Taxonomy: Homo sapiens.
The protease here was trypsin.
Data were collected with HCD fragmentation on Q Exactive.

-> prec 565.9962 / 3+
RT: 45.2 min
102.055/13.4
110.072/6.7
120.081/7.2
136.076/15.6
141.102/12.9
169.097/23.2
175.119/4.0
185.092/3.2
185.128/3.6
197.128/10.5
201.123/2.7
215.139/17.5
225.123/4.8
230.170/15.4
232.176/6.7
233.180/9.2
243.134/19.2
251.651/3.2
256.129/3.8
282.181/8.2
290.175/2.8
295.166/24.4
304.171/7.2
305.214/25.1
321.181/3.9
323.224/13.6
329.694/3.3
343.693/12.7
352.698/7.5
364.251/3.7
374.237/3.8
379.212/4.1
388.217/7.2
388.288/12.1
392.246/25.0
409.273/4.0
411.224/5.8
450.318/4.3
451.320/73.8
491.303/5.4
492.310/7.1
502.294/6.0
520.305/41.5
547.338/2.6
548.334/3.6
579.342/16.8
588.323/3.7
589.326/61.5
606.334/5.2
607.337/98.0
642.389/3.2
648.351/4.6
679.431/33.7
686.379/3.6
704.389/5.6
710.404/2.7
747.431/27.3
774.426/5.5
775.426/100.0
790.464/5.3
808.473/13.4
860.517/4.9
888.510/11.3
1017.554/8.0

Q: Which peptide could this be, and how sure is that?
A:
1. [+304.2071]-SQSPALELDK[+304.2071] (confident, 99%)

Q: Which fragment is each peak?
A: 451.320 is y1+ +K[+304.2071] | 679.431 is y3+ +LD | 808.473 is y4+ +E | 392.246 is b1+ +[+304.2071]-S | 520.305 is b2+ +Q | 607.337 is b3+ +S | 704.389 is b4+ +P | 775.426 is b5+ +A | 888.510 is b6+ +L | 1017.554 is b7+ +E | 548.334 is y2-H2O+ | 790.464 is y4-H2O+ | 502.294 is b2-H2O+ | 589.326 is b3-H2O+ | 686.379 is b4-H2O+ | 364.251 is a1+ | 492.310 is a2+ | 579.342 is a3+ | 747.431 is a5+ | 860.517 is a6+ | 141.102 is int(PA-CO) | 169.097 is int(PA) | 185.092 is int(SP) | 185.128 is int(AL) | 215.139 is int(LE-CO) | 225.123 is int(LE-H2O) | 243.134 is int(LE) | 256.129 is int(SPA) | 282.181 is int(PAL) | 411.224 is int(PALE) | 102.055 is imm. E | 305.214 is cleaved tag

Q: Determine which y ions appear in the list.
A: y1, y3 and y4.

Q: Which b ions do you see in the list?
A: b1, b2, b3, b4, b5, b6 and b7.

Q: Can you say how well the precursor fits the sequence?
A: The error is -1.9 ppm, given a calculated m/z of 565.9973.